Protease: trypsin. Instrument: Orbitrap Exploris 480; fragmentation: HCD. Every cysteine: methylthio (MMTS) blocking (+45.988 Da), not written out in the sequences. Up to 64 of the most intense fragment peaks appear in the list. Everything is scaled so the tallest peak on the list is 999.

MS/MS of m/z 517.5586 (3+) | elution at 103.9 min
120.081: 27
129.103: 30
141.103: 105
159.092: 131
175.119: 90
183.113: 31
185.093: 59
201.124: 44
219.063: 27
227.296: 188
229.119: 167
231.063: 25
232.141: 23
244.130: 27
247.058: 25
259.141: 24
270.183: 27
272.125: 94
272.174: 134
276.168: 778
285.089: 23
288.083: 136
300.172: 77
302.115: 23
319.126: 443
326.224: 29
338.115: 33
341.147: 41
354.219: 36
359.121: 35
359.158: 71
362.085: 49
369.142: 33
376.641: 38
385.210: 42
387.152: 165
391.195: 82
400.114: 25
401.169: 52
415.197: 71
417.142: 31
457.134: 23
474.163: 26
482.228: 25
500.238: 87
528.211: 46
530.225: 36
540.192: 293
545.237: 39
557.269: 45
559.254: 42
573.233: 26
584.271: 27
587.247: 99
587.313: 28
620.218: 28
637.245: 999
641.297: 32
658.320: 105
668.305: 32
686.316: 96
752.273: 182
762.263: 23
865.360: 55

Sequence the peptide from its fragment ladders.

The uncharged mass of the precursor at m/z 517.5586 (3+) is 1549.654 Da.

y series, reading in from the C-terminus, initial value water plus a proton (19.018):
y1 175.119: +156.101 = R
y2 276.168: +101.049 = T
y3 391.195: +115.027 = D
y4 540.192: +148.997 = C(+45.99)
y5 637.245: +97.053 = P
y6 752.273: +115.028 = D
y7 865.360: +113.087 = L/I
Remaining mass between the last y ion and MH+: 685.30 = a stretch that the mass alone does not identify

With a proton (1.007) as the starting point, the b ladder from the N-terminus reads:
b2 300.172: +299.165 = possibly L/I + W (order not shown)
b3 415.197: +115.025 = D
b4 530.225: +115.028 = D
b5 587.247: +57.022 = G
b6 686.316: +99.069 = V

From these steps alone: <gap 299.165>DDGVLDPCDTR. Mass does not tell L from I, so L stands for either.

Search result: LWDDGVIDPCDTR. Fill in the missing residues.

299.165: LW, 299.163 by calculation
Calculated mass 1549.654 Da; observed 1549.654 Da.

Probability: 0.99
Peak labels: 159.092 imm. W, 175.119 y1, 201.124 internal-ID-CO, 219.063 internal-PC-CO, 229.119 internal-ID, 231.063 internal-DD, 247.058 internal-PC, 259.141 y2-NH3, 270.183 internal-GVI, 272.125 internal-DGV, 272.174 a2, 276.168 y2, 288.083 internal-DDG, 300.172 b2, 302.115 internal-WD, 319.126 y5++, 362.085 internal-DPC, 376.641 y6++, 385.210 internal-DGVI, 387.152 internal-DDGV, 391.195 y3, 415.197 b3, 417.142 internal-WDD, 474.163 internal-WDDG, 530.225 b4, 540.192 y4, 559.254 a5, 587.247 b5, 620.218 y5-NH3, 637.245 y5, 658.320 a6, 668.305 b6-H2O, 686.316 b6, 752.273 y6, 865.360 y7